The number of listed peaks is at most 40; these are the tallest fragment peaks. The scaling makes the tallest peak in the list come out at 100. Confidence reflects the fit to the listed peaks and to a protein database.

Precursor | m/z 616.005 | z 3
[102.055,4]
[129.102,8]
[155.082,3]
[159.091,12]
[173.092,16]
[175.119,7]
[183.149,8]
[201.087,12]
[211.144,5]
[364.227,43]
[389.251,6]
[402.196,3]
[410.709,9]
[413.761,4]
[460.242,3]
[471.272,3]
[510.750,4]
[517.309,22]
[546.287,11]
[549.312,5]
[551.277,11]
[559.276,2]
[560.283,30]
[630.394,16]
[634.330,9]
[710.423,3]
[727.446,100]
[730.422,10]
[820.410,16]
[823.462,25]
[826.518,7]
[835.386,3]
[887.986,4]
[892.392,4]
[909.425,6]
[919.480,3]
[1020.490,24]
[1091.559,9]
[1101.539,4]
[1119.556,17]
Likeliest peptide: AEWYREGKVPLQTLR (99%)
Mods: none; Molecular formula: C84H132N24O23; Calculated mass: 1844.9897 Da; Cleavages seen: 10 of 14; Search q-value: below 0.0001; Organism: Akkermansia muciniphila; Precursor neutral mass: 1844.993 Da; Residues the ladder does not order: Y4-G7, T13-L14
Labelled peaks: 727.45 (y6), 364.23 (y6^2+), 560.28 (b9^2+), 823.46 (y13^2+), 1020.49 (b8), 517.31 (y4), 1119.56 (b9), 630.39 (y5), 173.09 (a2), 159.09 (immonium W), 201.09 (b2), 551.28 (b9-H2O^2+), 730.42 (y12^2+), 1091.56 (a9), 183.15 (internal PL-CO), 175.12 (y1), 826.52 (y7), 389.25 (y3), 549.31 (y13^3+), 211.14 (internal PL), 1101.54 (b9-H2O), 413.76 (y7^2+), 887.99 (y14^2+), 892.39 (b7), 510.75 (b8^2+), 102.06 (immonium E), 710.42 (y6-NH3)

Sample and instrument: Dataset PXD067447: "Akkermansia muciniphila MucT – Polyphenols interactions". The sample was sourced from Akkermansia muciniphila ATCC BAA-835. Sample details: strain: MucT (ATCC BAA-835); material: cells; medium: basal medium; treatment: vehicle control; time: 12 h. Enzyme: trypsin. Acquisition details: instrument Orbitrap Exploris 480, fragmentation HCD.